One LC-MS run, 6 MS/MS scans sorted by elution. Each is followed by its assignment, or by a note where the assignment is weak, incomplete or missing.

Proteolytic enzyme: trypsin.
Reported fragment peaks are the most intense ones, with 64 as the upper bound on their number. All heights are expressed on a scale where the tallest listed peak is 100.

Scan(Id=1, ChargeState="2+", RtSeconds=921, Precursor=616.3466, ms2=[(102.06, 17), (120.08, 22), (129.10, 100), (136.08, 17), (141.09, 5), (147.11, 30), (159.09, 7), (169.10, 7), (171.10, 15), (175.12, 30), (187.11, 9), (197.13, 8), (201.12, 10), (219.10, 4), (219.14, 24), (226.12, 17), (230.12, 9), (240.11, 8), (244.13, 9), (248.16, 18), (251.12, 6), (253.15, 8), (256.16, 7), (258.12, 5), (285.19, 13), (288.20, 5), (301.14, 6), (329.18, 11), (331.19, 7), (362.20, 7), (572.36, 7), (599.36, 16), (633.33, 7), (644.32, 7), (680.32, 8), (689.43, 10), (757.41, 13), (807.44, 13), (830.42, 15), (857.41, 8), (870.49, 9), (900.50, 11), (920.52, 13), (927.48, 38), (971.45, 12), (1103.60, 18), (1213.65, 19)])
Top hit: KGDEITILNTK (90%)
Theoretical neutral mass: 1230.6820 Da
Cleavages seen: 5 of 10
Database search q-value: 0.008
Measured neutral mass: 1230.679 Da
Peak annotations: 102.06 = immonium E, 248.16 = y2, 362.20 = y3, 644.32 = b6, 757.41 = b7, 870.49 = b8, 1103.60 = y10

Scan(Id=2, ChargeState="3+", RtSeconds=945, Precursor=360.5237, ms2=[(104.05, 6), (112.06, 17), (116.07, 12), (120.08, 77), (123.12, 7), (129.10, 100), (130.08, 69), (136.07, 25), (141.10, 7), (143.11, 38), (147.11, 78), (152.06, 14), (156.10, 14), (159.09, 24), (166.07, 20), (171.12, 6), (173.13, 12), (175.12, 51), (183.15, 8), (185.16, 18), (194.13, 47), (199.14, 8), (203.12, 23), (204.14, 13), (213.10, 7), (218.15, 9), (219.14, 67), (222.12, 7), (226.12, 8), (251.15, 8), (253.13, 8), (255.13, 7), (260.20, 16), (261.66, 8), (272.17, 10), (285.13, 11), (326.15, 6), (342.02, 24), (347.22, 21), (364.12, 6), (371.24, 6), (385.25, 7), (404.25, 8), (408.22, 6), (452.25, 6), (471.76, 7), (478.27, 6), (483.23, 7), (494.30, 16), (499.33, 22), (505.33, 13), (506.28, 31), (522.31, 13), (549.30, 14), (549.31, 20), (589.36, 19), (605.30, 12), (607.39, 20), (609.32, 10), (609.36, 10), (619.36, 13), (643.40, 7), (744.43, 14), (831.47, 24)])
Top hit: M(ox)TSHLFSLK (95%)
Theoretical neutral mass: 1078.5481 Da
Cleavages seen: 7 of 8
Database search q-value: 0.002
Measured neutral mass: 1078.549 Da
Peak annotations: 104.05 = immonium M, 120.08 = immonium F, 147.11 = y1, 260.20 = y2, 326.15 = int TSH, 347.22 = y3, 494.30 = y4, 589.36 = y5-H2O, 607.39 = y5, 744.43 = y6, 831.47 = y7

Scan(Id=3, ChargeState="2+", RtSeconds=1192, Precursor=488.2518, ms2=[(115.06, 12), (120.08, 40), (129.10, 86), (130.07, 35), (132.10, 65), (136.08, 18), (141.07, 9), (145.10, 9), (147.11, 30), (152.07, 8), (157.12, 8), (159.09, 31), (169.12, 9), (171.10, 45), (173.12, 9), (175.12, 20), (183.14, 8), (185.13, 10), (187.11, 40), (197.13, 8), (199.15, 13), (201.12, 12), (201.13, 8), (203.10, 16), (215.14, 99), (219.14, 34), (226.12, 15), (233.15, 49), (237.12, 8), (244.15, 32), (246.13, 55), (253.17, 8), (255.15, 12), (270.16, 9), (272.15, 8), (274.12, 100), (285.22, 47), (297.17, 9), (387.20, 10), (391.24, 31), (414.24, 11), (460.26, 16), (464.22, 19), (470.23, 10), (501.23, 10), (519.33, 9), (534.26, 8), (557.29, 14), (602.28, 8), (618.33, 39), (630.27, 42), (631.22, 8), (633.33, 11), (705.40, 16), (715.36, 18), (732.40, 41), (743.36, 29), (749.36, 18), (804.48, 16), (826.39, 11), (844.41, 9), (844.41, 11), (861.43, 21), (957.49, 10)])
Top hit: ADKGEELTL (70%)
Measured neutral mass: 974.489 Da
Peak annotations: 215.14 = y2-H2O, 233.15 = y2, 501.23 = b5, 602.28 = a6, 630.27 = b6, 715.36 = a7, 743.36 = b7, 826.39 = b8-H2O, 844.41 = b8

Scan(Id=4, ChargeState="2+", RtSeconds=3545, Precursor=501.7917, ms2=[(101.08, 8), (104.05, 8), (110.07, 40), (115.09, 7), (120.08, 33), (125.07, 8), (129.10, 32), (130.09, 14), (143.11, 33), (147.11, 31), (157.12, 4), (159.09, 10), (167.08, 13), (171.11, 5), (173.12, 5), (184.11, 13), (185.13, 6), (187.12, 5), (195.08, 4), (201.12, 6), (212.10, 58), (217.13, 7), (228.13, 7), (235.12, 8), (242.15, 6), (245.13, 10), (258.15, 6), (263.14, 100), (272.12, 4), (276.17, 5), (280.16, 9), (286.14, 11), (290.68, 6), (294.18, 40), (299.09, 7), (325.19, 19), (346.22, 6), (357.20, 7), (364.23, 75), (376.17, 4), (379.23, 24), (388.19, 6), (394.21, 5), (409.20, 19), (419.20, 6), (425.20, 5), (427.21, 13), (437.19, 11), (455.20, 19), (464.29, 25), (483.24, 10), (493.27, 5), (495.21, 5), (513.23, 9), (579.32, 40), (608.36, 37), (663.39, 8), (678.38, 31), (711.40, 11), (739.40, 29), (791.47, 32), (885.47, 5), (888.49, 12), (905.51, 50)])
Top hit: unassigned
Measured neutral mass: 1001.569 Da

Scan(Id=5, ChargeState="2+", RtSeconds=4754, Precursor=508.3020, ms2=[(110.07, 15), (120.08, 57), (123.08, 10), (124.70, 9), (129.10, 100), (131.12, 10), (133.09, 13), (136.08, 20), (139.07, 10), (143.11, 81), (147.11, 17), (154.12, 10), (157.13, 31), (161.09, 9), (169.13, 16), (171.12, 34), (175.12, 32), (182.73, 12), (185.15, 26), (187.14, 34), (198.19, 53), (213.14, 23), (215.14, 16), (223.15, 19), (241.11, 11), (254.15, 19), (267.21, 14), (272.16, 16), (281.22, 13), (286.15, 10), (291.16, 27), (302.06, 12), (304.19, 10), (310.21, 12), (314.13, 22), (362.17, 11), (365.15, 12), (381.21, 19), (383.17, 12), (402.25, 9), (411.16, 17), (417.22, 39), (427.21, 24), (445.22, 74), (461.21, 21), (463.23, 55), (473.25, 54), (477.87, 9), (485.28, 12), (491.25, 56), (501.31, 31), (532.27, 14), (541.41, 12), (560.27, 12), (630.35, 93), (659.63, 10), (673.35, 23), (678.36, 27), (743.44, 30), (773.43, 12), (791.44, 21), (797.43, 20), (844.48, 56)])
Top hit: unidentified
Measured neutral mass: 1014.589 Da

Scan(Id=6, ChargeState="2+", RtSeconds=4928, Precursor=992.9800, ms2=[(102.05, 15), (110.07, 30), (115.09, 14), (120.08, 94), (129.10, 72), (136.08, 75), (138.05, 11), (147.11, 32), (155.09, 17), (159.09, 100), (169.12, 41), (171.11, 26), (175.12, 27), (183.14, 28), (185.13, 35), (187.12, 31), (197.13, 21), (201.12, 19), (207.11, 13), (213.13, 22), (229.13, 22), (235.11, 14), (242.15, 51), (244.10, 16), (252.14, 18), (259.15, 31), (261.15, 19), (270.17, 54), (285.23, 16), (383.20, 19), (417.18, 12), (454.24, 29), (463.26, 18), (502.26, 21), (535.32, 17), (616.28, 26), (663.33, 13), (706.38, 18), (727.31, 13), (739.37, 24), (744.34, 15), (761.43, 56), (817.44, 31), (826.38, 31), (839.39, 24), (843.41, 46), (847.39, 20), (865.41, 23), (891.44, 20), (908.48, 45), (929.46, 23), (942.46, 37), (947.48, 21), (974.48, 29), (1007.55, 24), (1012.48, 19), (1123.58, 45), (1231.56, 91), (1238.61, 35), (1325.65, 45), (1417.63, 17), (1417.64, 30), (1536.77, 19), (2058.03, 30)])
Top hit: unknown
Measured neutral mass: 1983.945 Da